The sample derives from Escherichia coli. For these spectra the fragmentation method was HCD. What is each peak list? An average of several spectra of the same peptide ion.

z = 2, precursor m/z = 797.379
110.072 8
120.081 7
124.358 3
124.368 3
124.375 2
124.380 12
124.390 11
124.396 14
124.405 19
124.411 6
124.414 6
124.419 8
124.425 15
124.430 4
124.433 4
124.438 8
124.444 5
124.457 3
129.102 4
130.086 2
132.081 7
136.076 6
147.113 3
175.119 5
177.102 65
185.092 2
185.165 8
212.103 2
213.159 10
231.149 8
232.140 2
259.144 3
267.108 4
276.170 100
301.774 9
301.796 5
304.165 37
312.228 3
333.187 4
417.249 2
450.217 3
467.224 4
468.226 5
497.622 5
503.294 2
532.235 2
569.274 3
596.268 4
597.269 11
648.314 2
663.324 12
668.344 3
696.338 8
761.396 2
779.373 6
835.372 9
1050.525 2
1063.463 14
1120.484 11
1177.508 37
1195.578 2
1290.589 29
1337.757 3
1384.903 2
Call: [+57.0215]-FVIGGPMGDC[+57.0215]GLTGR
Match confidence: secure
Chemical formula: C67H108N20O21S2
Calculated monoisotopic mass: 1592.7439 Da
Bonds covered: 10 of 14
Source protein: S-adenosylmethionine synthase (metK, P0A817)
Location: 231-245
Fragment matches: [(120.081, "immonium F"), (175.119, "y1"), (177.102, "a1"), (185.165, "internal VI-CO"), (212.103, "internal GGP"), (213.159, "internal VI"), (232.140, "y2"), (276.170, "a2"), (304.165, "b2"), (333.187, "y3"), (417.249, "b3"), (503.294, "y5"), (532.235, "y10^2"), (663.324, "y6"), (835.372, "y8"), (1063.463, "y10"), (1120.484, "y11"), (1177.508, "y12"), (1290.589, "y13")]